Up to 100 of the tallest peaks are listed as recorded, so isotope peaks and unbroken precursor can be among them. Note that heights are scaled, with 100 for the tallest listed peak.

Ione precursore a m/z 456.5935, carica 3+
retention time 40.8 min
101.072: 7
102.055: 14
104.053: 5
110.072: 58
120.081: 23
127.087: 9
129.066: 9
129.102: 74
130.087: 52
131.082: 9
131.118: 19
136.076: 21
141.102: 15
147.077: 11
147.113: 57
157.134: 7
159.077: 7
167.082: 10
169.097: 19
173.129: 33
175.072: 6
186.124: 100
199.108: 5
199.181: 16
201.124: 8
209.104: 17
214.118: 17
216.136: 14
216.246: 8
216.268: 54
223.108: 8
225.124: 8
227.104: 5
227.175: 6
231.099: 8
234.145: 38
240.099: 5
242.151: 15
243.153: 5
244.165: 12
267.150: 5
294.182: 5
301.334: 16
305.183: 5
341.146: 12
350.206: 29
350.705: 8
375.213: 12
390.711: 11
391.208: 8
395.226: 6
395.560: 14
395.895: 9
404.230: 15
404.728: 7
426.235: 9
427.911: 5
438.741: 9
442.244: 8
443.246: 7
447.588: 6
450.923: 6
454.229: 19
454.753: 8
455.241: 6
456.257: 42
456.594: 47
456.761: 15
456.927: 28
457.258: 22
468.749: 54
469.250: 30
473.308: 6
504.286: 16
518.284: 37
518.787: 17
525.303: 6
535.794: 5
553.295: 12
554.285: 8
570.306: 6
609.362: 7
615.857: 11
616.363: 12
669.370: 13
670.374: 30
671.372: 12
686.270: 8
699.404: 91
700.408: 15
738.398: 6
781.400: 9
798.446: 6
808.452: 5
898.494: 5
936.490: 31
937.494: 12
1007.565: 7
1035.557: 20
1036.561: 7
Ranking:
#1 HATRIIDEVVSK 99%
Formula: C59H102N18O19 | Monoisotopic mass: 1366.7569 Da | Precursor error: +1.3 ppm | Explained intensity: 39% | Backbone bonds with an ion: 7 of 11 | Protein: BAG family molecular chaperone regulator 2 (Bag2, Q91YN9) | Observed mass: 1366.759 Da | Order not fixed by the main ion series: T3-D7
Matched peaks:
ion	m/z
y1	147.113
y2	234.145
y11 2+	615.857
b2	209.104
b7 2+	404.230
b8	936.490
b8 2+	468.749
b9	1035.557
b9 2+	518.284
y1-H2O	129.102
y1-NH3	130.087
y2-H2O	216.136
a9	1007.565
parent-NH3 3+	450.923
parent 3+	456.594
immonium E	102.055
immonium H	110.072
parent 3+ 13C	456.927
parent 3+ 13C2	457.258
b8 2+ 13C	469.250
b9 2+ 13C	518.787
y11 2+ 13C	616.363
b8 13C	937.494
b9 13C	1036.561

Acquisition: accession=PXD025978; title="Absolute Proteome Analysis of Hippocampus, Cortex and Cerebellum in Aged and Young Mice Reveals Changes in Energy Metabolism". Species: Mus musculus. Enzyme: trypsin. Data were collected with HCD fragmentation on Q Exactive HF.